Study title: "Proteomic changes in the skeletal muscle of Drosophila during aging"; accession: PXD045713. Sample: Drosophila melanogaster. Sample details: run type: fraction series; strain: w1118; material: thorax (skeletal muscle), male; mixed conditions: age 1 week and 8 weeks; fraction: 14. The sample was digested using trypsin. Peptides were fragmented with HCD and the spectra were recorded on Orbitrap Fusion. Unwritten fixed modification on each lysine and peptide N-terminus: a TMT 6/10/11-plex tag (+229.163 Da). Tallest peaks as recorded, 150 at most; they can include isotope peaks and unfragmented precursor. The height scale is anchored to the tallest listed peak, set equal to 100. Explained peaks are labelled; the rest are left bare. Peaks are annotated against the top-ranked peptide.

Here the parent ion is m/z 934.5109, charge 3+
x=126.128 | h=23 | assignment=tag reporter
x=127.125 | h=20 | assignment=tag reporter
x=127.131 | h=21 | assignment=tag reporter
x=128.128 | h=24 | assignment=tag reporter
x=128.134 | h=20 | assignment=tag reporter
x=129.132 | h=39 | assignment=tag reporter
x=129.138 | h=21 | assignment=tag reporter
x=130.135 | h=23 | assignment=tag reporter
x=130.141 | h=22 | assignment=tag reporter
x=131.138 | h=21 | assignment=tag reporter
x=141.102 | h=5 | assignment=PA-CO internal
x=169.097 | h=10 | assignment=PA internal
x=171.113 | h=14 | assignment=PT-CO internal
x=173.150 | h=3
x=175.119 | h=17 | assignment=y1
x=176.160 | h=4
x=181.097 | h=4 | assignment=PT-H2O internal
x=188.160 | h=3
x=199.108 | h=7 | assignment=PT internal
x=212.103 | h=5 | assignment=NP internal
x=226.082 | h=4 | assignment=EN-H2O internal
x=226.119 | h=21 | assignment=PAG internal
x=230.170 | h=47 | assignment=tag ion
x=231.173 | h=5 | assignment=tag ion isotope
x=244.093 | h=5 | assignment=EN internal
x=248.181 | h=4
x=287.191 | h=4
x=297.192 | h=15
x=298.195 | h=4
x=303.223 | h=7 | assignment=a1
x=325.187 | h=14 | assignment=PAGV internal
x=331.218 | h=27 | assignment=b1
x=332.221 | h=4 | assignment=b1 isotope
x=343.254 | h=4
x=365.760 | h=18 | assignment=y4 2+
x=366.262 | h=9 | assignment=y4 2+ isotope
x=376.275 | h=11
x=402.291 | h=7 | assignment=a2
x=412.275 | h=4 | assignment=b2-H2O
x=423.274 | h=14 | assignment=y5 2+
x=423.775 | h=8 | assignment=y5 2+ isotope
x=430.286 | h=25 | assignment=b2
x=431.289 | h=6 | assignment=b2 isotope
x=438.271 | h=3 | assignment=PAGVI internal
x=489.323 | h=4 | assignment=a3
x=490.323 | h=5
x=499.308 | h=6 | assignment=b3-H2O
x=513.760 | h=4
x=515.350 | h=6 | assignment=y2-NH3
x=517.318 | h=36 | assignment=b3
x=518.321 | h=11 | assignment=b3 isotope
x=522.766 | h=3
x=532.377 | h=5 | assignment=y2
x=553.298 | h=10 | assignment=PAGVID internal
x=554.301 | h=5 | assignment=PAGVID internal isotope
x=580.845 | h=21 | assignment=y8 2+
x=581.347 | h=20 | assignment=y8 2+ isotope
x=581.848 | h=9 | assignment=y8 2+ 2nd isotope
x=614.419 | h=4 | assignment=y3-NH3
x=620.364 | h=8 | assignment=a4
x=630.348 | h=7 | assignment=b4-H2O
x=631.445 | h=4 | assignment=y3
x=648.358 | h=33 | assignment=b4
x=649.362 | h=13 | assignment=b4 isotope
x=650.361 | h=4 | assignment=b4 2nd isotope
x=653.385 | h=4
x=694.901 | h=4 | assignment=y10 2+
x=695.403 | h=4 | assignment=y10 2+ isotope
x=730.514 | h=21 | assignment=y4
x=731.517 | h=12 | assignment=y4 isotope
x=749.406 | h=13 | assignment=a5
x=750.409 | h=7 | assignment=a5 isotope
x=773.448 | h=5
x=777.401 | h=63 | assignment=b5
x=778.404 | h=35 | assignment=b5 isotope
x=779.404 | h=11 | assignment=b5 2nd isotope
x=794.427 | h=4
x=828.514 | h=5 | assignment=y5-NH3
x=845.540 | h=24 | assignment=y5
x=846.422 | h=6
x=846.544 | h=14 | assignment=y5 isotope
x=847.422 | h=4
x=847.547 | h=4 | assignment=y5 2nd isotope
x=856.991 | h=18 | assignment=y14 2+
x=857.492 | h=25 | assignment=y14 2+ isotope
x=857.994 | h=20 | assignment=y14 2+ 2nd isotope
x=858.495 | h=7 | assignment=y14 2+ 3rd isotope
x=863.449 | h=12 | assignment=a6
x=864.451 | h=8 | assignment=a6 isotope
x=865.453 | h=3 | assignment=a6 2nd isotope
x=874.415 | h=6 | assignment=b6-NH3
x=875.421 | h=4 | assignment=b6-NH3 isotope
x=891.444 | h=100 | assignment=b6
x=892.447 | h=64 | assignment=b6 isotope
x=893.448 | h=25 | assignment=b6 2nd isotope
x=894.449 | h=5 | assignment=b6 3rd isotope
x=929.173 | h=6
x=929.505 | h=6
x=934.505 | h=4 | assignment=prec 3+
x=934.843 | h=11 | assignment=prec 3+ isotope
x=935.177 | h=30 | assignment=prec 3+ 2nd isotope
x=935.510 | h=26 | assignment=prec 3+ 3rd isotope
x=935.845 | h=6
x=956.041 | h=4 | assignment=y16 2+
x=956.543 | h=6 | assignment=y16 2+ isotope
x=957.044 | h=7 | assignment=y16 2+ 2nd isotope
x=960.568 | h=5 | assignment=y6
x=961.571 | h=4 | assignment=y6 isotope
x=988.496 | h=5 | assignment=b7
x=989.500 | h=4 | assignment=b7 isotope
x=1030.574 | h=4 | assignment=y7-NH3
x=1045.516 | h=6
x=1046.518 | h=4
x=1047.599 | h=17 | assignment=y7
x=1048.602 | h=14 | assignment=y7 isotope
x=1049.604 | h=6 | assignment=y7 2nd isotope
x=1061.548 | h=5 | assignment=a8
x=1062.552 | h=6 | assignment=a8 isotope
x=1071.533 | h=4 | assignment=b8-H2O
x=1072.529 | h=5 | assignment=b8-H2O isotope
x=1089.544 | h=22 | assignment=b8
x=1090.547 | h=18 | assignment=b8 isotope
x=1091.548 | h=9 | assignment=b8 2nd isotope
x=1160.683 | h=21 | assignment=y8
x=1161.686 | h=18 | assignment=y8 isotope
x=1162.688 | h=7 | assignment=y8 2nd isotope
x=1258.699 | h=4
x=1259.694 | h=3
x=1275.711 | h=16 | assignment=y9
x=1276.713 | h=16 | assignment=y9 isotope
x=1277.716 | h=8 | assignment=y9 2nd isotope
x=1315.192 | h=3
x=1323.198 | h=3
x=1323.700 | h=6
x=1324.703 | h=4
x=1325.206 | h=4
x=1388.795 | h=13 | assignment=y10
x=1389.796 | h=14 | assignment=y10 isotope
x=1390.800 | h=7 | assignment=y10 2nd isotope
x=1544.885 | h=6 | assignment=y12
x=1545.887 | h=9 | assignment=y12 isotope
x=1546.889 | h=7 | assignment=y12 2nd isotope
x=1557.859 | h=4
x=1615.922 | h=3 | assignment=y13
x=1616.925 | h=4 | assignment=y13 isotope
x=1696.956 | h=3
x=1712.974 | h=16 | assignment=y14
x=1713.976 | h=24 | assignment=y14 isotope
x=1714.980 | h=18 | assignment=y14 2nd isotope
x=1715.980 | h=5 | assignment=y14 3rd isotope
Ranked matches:
  TVSMENPTPAGVIDISDDVVKR	0.99
Elemental formula: C115[13C]8H207N29[15N]2O40S; Calculated mass: 2800.5046 Da; Bonds covered: 20 of 21; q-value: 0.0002